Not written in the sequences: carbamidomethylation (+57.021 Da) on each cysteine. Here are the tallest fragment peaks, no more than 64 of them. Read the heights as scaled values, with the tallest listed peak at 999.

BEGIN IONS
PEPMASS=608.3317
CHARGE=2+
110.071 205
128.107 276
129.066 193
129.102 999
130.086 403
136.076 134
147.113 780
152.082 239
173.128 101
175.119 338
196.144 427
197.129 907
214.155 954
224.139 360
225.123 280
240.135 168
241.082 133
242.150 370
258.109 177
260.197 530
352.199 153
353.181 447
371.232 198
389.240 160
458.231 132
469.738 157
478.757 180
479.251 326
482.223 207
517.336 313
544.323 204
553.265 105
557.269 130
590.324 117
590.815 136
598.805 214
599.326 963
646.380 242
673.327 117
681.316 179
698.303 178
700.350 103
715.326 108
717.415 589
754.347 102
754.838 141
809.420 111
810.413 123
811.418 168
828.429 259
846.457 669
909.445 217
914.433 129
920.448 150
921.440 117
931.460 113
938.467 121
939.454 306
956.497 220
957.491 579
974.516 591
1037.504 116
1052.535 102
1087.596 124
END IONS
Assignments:
129.102 y1-H2O
599.326 p-H2O++
214.155 a2
147.113 y1
846.457 y7
974.516 y8
717.415 y6
957.491 y8-NH3
260.197 y2
353.181 b3-NH3
130.086 y1-NH3
242.150 b2
224.139 b2-H2O
479.251 y8-NH3++
517.336 y4
225.123 b2-NH3
646.380 y5
956.497 y8-H2O
482.223 b4-NH3
371.232 y3-H2O
478.757 y8-H2O++
681.316 b6-H2O
258.109 internal QE
389.240 y3
352.199 b3-H2O
1087.596 y9
938.467 b8-H2O
809.420 b7-H2O
553.265 b5-NH3
1052.535 b9-NH3
Best hit: QLQEAEKELK
Posterior probability: 0.99
Modifications: none; Formula: C52H90N14O19; Calculated mass: 1214.6507 Da; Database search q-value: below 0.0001; Species: Homo sapiens; Neutral mass: 1214.649 Da; Order taken from the database: none

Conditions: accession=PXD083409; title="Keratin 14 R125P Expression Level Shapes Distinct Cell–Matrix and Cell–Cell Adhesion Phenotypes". Source organism: Homo sapiens. Experimental condition: material: integrin adhesion complexes from keratinocytes; time: 72 h culture; extract: DTBP-crosslinked integrin adhesion complex isolation, in-gel trypsin digestion. Digestion: trypsin. For these measurements the instrument was Q Exactive HF.